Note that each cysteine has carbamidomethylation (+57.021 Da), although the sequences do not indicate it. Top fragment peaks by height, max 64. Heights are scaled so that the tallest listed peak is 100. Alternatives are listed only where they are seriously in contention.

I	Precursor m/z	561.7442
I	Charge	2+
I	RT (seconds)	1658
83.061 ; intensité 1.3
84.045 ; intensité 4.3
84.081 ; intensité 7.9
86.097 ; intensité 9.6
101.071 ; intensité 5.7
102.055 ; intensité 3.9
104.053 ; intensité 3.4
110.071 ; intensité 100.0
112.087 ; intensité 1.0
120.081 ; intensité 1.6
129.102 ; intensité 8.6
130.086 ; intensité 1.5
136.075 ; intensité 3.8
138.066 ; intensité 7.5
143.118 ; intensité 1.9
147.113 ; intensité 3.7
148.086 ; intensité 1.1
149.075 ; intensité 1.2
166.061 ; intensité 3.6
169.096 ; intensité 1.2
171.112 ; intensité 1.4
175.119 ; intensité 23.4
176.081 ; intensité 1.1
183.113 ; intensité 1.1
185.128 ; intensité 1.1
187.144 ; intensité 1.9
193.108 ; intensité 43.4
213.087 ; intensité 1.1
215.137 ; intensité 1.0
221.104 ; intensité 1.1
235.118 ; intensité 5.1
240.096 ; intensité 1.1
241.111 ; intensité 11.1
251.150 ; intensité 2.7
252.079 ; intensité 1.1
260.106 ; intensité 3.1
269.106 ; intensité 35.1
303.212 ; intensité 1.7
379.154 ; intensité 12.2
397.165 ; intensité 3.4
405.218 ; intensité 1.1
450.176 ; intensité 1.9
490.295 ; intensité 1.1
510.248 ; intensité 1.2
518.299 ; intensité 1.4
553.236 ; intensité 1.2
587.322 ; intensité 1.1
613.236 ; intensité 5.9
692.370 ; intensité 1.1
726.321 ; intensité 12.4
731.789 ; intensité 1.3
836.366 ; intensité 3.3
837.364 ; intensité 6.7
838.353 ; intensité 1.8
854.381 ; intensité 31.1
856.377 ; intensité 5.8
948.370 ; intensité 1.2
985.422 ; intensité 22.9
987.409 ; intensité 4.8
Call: HMQLYCDR
Certainty: 0.99
Mods: only the fixed ones; Calculated mass: 1121.4746 Da; Intensity explained: 69%; Bond coverage: 6 of 7; From protein: DNA replication licensing factor MCM5 (MCM5, P33992); Position in protein: 244-251; Order not shown by the fragments: C6-D7
Fragment ions: {"84.045": "Imm-Q-NH3", "86.097": "Imm-L/I", "101.071": "Imm-Q", "104.053": "Imm-M", "110.071": "Imm-H", "112.087": "Imm-R-NH3", "136.075": "Imm-Y", "175.119": "y1", "241.111": "a2", "260.106": "internal-MQ", "269.106": "b2", "379.154": "b3-H2O", "397.165": "b3", "450.176": "y3", "510.248": "b4", "553.236": "parent-NH3^2+", "613.236": "y4", "726.321": "y5", "836.366": "y6-H2O", "854.381": "y6", "948.370": "b7", "985.422": "y7"}

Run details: The sample was taken from Homo sapiens. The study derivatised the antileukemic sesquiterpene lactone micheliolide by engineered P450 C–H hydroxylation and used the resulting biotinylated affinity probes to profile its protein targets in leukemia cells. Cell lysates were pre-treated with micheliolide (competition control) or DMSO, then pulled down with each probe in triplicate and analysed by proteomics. Recorded for this sample: strain: M9-ENL1; material: cell lysate; extract: neutravidin pull-down with biotinylated micheliolide probe. The peptides come from proteins digested with trypsin. The mass spectrometer used was Q Exactive Plus, with HCD as the fragmentation method.